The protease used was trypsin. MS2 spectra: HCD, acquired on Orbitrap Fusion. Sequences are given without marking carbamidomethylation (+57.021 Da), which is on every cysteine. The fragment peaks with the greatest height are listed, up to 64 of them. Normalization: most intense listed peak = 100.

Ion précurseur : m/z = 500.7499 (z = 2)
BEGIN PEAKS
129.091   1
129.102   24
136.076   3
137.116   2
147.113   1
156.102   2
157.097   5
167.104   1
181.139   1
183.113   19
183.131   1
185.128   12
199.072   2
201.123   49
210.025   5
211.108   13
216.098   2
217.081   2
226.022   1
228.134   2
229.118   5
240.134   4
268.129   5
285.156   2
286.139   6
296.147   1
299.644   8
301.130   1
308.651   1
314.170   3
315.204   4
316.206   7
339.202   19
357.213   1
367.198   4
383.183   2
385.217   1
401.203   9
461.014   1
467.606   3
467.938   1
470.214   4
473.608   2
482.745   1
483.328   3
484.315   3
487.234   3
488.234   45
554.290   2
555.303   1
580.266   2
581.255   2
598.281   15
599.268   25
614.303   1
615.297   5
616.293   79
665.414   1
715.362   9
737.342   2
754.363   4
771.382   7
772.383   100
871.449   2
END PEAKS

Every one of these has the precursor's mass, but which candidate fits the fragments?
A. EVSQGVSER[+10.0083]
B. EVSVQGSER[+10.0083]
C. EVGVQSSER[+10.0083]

The answer is C. b and y ion matches: 6 for A, 6 for B and 11 for C.

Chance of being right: 0.99
Peaks accounted for: 185.13 [y1 +R[+10.0083]]; 314.17 [y2 +E]; 401.20 [y3 +S]; 488.23 [y4 +S]; 616.29 [y5 +Q]; 308.65 [y5++]; 715.36 [y6 +V]; 772.38 [y7 +G]; 871.45 [y8 +V]; 229.12 [b2 +EV]; 286.14 [b3 +G]; 598.28 [y5-H2O]; 599.27 [y5-NH3]; 299.64 [y5-H2O++]; 211.11 [b2-H2O]; 268.13 [b3-H2O]; 367.20 [b4-H2O]; 201.12 [a2]; 129.10 [internal VG-CO]; 157.10 [internal VG]; 199.07 [internal SE-H2O]; 216.10 [internal QS]; 217.08 [internal SE]; 228.13 [internal VQ]; 285.16 [internal GVQ]